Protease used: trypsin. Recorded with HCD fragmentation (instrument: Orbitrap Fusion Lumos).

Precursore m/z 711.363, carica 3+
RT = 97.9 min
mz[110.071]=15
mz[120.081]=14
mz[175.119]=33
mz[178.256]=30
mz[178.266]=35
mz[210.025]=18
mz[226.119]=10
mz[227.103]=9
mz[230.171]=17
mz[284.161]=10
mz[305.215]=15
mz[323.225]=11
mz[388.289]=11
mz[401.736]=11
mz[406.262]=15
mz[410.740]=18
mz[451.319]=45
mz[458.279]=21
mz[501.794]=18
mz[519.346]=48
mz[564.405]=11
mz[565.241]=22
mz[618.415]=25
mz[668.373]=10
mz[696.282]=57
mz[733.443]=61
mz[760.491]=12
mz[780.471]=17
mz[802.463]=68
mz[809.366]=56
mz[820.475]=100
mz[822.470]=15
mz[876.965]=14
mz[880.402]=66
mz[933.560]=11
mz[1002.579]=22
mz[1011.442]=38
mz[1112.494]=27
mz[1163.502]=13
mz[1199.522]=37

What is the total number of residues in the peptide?
Peptide length = 16 residues.

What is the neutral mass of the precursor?
Multiplying (m/z − 1.00728) by 3 gives a neutral mass of 2131.067 Da.

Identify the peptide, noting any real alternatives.
[TMTpro]-TLVDSISTMALMC[Carbamidomethyl]TER
Chance of being right: 99%
Also possible: n/a

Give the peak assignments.
y1+ 175.119; cleaved tag 305.215; b1+ 406.262; b2+ 519.346; y4+ 565.241; b3+ 618.415; y5+ 696.282; b4+ 733.443; b5-H2O+ 802.463; y6+ 809.366; b5+ 820.475; y7+ 880.402; b6+ 933.560; b7-H2O+ 1002.579; y8+ 1011.442; y9+ 1112.494; y10+ 1199.522

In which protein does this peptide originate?
Acyl-coenzyme A thioesterase 13 (Acot13, Q9CQR4), residues 62 to 77.

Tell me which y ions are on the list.
y1, y4, y5, y6, y7, y8, y9 and y10.

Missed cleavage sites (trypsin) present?
No site was missed.

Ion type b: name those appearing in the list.
b1, b2, b3, b4, b5 and b6.